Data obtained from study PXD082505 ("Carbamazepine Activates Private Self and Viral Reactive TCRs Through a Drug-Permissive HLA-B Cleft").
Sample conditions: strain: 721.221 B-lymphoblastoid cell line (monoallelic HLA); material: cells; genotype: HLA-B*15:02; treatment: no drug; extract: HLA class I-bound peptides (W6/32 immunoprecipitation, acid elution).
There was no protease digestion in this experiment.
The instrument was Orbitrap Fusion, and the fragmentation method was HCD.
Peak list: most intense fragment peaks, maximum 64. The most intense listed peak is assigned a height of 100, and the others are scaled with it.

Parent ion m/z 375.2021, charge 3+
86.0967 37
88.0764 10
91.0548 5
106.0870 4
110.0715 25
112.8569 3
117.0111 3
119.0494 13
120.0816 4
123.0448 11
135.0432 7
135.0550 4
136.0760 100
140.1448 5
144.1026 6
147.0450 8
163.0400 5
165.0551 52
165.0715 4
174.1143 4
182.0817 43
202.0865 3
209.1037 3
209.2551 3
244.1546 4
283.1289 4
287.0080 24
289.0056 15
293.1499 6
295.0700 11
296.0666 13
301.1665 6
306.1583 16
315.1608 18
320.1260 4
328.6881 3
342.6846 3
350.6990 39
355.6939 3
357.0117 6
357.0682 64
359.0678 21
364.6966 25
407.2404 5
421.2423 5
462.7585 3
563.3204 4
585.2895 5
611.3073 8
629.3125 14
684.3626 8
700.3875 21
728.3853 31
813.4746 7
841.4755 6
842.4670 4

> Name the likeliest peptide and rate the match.
HARYTVLTY
Certainty: 98%
Also possible: none

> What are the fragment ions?
mz,ion
182.08,y1
283.13,y2
209.10,b2
629.31,b5
315.16,b5 2+
728.39,b6
364.70,b6 2+
841.48,b7
421.24,b7 2+
611.31,b5-H2O
306.16,b5-H2O 2+
355.69,b6-H2O 2+
462.76,b8-H2O 2+
700.39,a6
813.47,a7
86.10,immonium L/I
110.07,immonium H
136.08,immonium Y

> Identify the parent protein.
Proteasome activator complex subunit 4 (PSME4, Q14997), residues 1656 to 1664.